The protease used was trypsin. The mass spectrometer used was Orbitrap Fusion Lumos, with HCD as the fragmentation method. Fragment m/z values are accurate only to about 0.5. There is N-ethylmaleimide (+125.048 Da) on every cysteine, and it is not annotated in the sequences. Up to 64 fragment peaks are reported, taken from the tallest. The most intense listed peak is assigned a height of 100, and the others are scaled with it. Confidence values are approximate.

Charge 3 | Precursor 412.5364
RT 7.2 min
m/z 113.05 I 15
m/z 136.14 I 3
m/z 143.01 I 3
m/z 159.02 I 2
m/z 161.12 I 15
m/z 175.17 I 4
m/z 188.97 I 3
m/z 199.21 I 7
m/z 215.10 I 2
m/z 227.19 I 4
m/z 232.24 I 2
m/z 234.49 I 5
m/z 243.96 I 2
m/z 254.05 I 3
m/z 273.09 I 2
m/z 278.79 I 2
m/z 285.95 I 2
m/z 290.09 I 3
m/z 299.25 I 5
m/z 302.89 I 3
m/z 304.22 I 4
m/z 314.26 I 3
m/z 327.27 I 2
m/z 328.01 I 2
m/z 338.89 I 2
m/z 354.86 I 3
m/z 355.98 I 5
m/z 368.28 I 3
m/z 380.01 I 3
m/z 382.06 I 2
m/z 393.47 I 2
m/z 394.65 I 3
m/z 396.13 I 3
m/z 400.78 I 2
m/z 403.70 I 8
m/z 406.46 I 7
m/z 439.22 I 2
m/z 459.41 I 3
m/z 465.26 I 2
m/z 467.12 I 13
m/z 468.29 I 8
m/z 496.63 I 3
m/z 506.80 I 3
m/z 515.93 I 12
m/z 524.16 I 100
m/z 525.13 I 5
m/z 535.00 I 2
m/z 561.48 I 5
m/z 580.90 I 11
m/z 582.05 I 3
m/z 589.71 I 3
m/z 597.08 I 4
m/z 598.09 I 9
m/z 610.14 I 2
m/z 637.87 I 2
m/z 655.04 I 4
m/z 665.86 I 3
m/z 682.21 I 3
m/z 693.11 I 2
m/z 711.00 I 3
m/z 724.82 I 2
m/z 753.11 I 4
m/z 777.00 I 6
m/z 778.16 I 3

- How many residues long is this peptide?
  Number of residues: 10.

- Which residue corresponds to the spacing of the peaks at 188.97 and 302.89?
  They sit 113.92 apart, and that matches asparagine (N) (residue mass 114.04).

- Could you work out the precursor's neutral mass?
  Multiplying (m/z − 1.00728) by 3 gives a neutral mass of 1234.587 Da.

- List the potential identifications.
  GMNRPVNYER, very strong

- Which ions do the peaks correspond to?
  y8^2 = 524.16 | y3 or y7^2 = 467.12 | y8-NH3^2 = 515.93 | y4 or y9-H2O^2 = 580.90 | b6 = 655.04 | b3 = 302.89 | b2 = 188.97 | y9^2 = 589.71